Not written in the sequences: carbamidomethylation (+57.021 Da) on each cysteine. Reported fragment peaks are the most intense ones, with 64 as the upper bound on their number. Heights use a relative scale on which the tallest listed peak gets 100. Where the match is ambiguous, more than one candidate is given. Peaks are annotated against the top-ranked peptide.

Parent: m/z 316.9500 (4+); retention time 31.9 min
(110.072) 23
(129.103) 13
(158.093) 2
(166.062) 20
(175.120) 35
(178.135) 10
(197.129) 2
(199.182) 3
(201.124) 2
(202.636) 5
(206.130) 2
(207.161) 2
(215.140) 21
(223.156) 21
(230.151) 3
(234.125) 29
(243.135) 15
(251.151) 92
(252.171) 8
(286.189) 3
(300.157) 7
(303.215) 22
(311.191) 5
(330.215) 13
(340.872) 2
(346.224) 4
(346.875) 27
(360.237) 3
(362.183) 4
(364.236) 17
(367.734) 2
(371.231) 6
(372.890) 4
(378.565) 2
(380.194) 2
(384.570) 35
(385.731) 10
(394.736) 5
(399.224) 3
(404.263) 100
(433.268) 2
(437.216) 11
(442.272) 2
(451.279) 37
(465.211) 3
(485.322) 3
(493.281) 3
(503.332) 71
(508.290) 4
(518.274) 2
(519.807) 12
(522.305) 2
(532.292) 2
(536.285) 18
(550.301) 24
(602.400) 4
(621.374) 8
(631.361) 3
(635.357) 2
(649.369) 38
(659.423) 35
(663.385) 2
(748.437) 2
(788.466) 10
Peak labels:
| m/z | ion |
|---|---|
| 110.072 | imm(H) |
| 158.093 | y1-NH3 |
| 175.120 | y1 |
| 199.182 | a2 |
| 201.124 | internal-VT |
| 202.636 | y3 2+ |
| 215.140 | internal-LE-CO |
| 223.156 | internal-LH-CO |
| 230.151 | internal-TK |
| 243.135 | internal-LE |
| 251.151 | internal-LH |
| 252.171 | y4 2+ |
| 286.189 | y2-NH3 |
| 300.157 | internal-LEG |
| 303.215 | y2 |
| 330.215 | y6 2+ |
| 346.224 | b3-H2O |
| 346.875 | y9 3+ |
| 362.183 | internal-HLE-H2O |
| 364.236 | b3 |
| 380.194 | internal-HLE |
| 384.570 | y10 3+ |
| 385.731 | y7-H2O 2+ |
| 394.736 | y7 2+ |
| 399.224 | internal-LEGV |
| 404.263 | y3 |
| 437.216 | internal-HLEG |
| 442.272 | y8-H2O 2+ |
| 451.279 | y8 2+ |
| 485.322 | y4-H2O |
| 493.281 | internal-LHLE |
| 503.332 | y4 |
| 519.807 | y9 2+ |
| 602.400 | y5 |
| 659.423 | y6 |
| 663.385 | b6 |
| 788.466 | y7 |
ID: ILHLEGVVTKR (confidence 99%)
Molecular formula: C57H101N17O15; Mass error: +3.6 ppm; Explained intensity: 76%; Backbone bonds with an ion: 10 of 10; Source protein: Ephrin type-A receptor 1 (EPHA1, P21709); Location: 685-695; Residues whose order the peaks leave open: none

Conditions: Sample origin: Homo sapiens. Precursors were fragmented using HCD.